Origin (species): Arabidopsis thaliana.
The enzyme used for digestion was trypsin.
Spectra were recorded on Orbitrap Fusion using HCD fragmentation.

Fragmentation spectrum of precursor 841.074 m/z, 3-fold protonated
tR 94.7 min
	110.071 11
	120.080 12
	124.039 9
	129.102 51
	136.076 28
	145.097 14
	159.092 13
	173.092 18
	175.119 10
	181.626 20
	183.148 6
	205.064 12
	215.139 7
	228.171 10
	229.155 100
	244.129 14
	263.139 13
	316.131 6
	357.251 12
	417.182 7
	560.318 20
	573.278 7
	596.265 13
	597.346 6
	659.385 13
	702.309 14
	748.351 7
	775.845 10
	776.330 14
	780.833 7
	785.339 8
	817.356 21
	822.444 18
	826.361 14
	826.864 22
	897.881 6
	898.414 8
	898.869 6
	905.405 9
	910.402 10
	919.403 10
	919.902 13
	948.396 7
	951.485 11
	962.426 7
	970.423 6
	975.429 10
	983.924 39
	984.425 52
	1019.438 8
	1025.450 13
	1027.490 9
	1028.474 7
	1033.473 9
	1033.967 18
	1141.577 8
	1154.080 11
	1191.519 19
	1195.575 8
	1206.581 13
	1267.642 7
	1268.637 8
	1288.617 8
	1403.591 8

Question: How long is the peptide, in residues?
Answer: Number of residues: 22.

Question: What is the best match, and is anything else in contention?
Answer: TAAYGHFGRDDPDFTWEVVKPL (0.99)

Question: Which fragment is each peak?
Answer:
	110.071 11 immonium H
	120.080 12 immonium F
	124.039 9 ?
	129.102 51 ?
	136.076 28 immonium Y
	145.097 14 a2
	159.092 13 immonium W
	173.092 18 b2
	175.119 10 ?
	181.626 20 ?
	183.148 6 ?
	205.064 12 ?
	215.139 7 ?
	228.171 10 int. VK
	229.155 100 y2
	244.129 14 b3
	263.139 13 ?
	316.131 6 int. WE
	357.251 12 y3
	417.182 7 ?
	560.318 20 ?
	573.278 7 ?
	596.265 13 b11++
	597.346 6 ?
	659.385 13 ?
	702.309 14 b13++
	748.351 7 b7
	775.845 10 b14++
	776.330 14 int. PDFTWE
	780.833 7 ?
	785.339 8 ?
	817.356 21 b15-H2O++
	822.444 18 ?
	826.361 14 b15++
	826.864 22 b15++ 13C
	897.881 6 ?
	898.414 8 ?
	898.869 6 ?
	905.405 9 ?
	910.402 10 b16-H2O++
	919.403 10 b16++
	919.902 13 b16++ 13C
	948.396 7 ?
	951.485 11 ?
	962.426 7 ?
	970.423 6 ?
	975.429 10 ?
	983.924 39 b17++
	984.425 52 b17++ 13C
	1019.438 8 ?
	1025.450 13 ?
	1027.490 9 ?
	1028.474 7 ?
	1033.473 9 b18++
	1033.967 18 b18++ 13C
	1141.577 8 ?
	1154.080 11 ?
	1191.519 19 b11
	1195.575 8 b21++
	1206.581 13 ?
	1267.642 7 ?
	1268.637 8 ?
	1288.617 8 ?
	1403.591 8 b13

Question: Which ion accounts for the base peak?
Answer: m/z 229.155 is due to y2, that is, the last 2 residues (PL), charge 1+.

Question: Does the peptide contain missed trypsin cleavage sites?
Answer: 1 missed, following R9.

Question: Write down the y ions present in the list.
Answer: y2 and y3.

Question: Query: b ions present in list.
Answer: b2, b3, b7, b11, b13, b14, b15, b16, b17, b18 and b21.